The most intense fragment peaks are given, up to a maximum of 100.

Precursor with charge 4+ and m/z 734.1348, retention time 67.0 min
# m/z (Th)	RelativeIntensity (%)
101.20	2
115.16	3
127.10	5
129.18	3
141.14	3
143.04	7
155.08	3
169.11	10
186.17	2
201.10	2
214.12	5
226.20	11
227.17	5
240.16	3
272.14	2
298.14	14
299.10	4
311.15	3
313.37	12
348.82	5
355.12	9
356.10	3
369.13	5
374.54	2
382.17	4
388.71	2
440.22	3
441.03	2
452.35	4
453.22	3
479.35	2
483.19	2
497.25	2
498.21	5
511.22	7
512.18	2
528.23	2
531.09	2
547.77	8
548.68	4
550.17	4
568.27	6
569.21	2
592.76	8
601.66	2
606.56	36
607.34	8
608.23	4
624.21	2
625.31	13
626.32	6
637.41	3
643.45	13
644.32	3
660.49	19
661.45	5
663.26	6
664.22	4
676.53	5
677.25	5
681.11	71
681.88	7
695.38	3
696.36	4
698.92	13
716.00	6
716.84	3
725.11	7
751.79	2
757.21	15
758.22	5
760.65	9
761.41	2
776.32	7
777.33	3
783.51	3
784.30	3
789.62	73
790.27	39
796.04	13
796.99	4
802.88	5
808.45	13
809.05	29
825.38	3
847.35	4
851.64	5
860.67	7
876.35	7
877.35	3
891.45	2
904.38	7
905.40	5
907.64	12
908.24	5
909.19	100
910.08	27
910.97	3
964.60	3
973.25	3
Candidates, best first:
#1 AAAPAEGPPGGIQPEAAEPKPTAEAPK(cam)APR (70%)
#2 none of these (30%)
Neutral mass: 2932.510 Da
Fragment matches:
ion	m/z
y2	272.14
y4	528.23
y5	625.31
y5²⁺	313.37
y6	696.36
y7	825.38
y12²⁺	660.49
y14²⁺	760.65
y15²⁺	796.04
y17²⁺	909.19
y17³⁺	606.56
y22³⁺	757.21
y23³⁺	789.62
y27³⁺	907.64
b2	143.04
b3	214.12
b4	311.15
b5	382.17
b7	568.27
b11	876.35
b16-H2O²⁺	698.92
a3	186.17
b7 iso1	569.21
y5 iso1	626.32
b11 iso1	877.35

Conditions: Proteins were digested with trypsin. Spectra were acquired by HCD fragmentation. The fragment scans are low resolution (about ±0.5 m/z).